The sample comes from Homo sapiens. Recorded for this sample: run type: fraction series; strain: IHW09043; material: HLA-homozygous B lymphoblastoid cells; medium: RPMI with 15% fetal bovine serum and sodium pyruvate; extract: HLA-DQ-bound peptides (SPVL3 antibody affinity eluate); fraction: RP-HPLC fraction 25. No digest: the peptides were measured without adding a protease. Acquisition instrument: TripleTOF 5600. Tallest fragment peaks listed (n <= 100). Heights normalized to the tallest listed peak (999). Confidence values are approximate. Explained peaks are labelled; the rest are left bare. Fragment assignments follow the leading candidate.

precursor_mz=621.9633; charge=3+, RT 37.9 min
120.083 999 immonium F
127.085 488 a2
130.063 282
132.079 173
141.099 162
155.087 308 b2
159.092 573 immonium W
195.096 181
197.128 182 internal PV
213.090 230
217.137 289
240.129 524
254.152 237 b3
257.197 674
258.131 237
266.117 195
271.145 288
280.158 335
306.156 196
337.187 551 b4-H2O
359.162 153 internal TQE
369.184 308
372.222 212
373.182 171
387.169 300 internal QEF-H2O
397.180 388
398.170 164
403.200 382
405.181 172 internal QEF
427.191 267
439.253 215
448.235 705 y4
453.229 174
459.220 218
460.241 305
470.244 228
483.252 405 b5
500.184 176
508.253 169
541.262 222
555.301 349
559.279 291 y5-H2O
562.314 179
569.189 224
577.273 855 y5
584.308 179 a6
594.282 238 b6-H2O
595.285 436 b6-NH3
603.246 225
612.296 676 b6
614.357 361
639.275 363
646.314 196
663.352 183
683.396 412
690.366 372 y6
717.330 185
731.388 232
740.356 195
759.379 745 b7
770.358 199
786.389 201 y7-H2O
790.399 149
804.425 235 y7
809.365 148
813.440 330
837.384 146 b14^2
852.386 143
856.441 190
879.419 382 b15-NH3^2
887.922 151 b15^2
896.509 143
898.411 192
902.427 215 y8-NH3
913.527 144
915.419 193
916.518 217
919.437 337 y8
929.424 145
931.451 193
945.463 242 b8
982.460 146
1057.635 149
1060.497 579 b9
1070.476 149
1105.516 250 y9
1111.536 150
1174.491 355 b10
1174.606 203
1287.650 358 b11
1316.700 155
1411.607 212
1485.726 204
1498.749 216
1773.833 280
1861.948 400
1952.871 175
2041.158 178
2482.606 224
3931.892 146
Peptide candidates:
- GPVTQEFWDNLEKETA, 98%
Calculated monoisotopic mass: 1862.8687 Da
Mass error: -0.3 ppm
Bonds covered: 12 of 15
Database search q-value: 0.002
From protein: Apolipoprotein A-I (APOA1, P15497)
Protein positions: 88-103
Organism: Bos taurus
Order taken from the database: G1-P2, T4-Q5, K13-E14